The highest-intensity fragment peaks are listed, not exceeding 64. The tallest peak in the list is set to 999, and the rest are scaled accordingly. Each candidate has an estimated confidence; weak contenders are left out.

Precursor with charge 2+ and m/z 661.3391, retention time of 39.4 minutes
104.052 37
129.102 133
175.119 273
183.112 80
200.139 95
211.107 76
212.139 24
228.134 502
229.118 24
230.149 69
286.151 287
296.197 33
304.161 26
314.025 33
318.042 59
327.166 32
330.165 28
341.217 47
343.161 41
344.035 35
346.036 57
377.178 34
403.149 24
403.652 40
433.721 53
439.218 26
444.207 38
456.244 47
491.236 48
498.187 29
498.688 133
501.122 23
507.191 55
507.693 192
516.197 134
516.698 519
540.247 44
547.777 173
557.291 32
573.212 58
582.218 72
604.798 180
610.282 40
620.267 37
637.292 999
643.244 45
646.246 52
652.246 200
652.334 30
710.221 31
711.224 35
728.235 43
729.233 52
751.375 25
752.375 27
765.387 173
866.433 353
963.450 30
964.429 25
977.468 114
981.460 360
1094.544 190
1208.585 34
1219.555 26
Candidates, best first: {"LNLDTKPYSDR": 0.99}
Elemental formula: C57H92N16O20 | Calculated monoisotopic mass: 1320.6674 Da | Backbone bonds with an ion: 8 of 10 | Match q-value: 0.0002 | Observed mass: 1320.664 Da | Cleavage: one end was not made by the enzyme | Residues whose order the peaks leave open: P7-Y8, S9-D10
Peak identities: y5+ 637.292 | b2+ 228.134 | y8+ 981.460 | y7+ 866.433 | y1+ 175.119 | y9+ 1094.544 | y10++ 604.798 | y9++ 547.777 | y6+ 765.387 | a2+ 200.139 | b2-NH3+ 211.107 | int TK 230.149 | y7++ 433.721 | y8++ 491.236 | b3+ 341.217 | b4+ 456.244 | int NLD 343.161 | int NLDT 444.207 | y5-NH3+ 620.267 | y10+ 1208.585 | y3+ 377.178 | b5+ 557.291 | y8-H2O+ 963.450 | p-H2O++ 652.334 | int LDT 330.165 | b4-NH3+ 439.218 | y8-NH3+ 964.429 | int TK-H2O 212.139 | int LD 229.118

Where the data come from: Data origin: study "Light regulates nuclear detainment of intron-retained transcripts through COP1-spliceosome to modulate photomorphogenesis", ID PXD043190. The sample derives from Arabidopsis thaliana. Protein cleavage by trypsin. Run on Orbitrap Fusion, fragmented with HCD.